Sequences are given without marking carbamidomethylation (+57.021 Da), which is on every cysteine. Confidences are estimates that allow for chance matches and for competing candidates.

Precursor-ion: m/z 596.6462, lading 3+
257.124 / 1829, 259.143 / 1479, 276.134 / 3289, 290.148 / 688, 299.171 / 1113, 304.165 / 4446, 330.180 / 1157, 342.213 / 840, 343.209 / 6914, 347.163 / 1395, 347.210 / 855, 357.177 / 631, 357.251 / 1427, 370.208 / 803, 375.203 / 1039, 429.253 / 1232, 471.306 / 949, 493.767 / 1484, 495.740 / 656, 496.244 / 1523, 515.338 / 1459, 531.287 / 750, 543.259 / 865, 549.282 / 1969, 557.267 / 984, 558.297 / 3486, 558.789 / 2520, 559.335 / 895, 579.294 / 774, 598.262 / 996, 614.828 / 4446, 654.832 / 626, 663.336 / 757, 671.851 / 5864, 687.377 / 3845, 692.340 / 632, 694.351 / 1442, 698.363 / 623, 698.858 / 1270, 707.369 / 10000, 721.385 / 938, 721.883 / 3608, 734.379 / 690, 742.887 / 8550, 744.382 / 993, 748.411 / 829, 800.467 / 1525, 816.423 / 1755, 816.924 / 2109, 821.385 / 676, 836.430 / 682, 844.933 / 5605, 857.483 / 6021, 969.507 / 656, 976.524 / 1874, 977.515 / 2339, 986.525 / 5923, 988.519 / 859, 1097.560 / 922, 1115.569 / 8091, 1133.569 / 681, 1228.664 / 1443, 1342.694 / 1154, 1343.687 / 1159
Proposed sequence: VGFAANIEEGLESKPAR
Chance of being right: 99%
Mods: none
Theoretical neutral mass: 1786.9214 Da
Precursor error: -2.6 ppm
Intensity explained: 71%
Bond coverage: 13 of 16
Taxon: Myxococcus xanthus
Neutral mass: 1786.917 Da
Peak labels: [(257.12, "int. AAN"), (276.13, "int. GFA"), (290.15, "int. FAA"), (299.17, "int. ANI"), (304.17, "b3+"), (343.21, "y3+"), (347.21, "a4+"), (357.18, "int. NIE"), (370.21, "int. AANI"), (375.20, "b4+"), (471.31, "y4+"), (493.77, "y9++"), (543.26, "b6-NH3+"), (549.28, "y10-H2O++"), (614.83, "y11++"), (663.34, "y12-NH3++"), (671.85, "y12++"), (687.38, "y6+"), (698.36, "y13-H2O++"), (698.86, "y13-NH3++"), (707.37, "y13++"), (734.38, "y14-NH3++"), (742.89, "y14++"), (800.47, "y7+"), (816.42, "y15++"), (816.92, "y15++ isotope"), (844.93, "y16++"), (857.48, "y8+"), (969.51, "y9-NH3+"), (986.53, "y9+"), (1097.56, "y10-H2O+"), (1115.57, "y10+"), (1342.69, "y12+"), (1343.69, "y12+ isotope")]

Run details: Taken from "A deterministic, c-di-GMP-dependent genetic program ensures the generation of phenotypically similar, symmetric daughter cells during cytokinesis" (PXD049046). The sample originates from Myxococcus xanthus. Sample conditions: material: cells; treatment: biotin 100 µM and cephalexin 35 µg/ml; time: 4 h; medium: 1% CTT liquid medium; extract: streptavidin enrichment of biotinylated proteins, on-bead tryptic digest. The proteins had been digested by trypsin. Fragment spectra were generated by HCD and measured on Orbitrap Exploris 480.